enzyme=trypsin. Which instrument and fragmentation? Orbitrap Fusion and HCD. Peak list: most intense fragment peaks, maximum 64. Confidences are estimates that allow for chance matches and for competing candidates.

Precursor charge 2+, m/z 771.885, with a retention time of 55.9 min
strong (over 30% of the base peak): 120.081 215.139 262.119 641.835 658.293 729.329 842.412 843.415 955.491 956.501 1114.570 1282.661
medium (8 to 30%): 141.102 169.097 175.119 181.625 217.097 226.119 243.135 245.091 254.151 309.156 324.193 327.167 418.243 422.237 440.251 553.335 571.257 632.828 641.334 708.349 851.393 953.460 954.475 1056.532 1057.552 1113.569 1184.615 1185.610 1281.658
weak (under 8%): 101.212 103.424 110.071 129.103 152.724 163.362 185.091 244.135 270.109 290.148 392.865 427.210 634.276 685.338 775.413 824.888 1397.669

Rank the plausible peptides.
FNPAGTLIASGSHDR
Confidence in the match: firm

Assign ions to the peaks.
175.119	y1
290.148	y2
427.210	y3
571.257	y5
658.293	y6
729.329	y7
842.412	y8
955.491	y9
1056.532	y10
1113.569	y11
1184.615	y12
1281.658	y13
641.334	y13^2+
262.119	b2
632.828	y13-17^2+
245.091	b2-17
226.119	PAG internal
327.167	PAGT internal
440.251	PAGTL internal
553.335	PAGTLI internal
110.071	imm(H)
120.081	imm(F)
956.501	y9 13C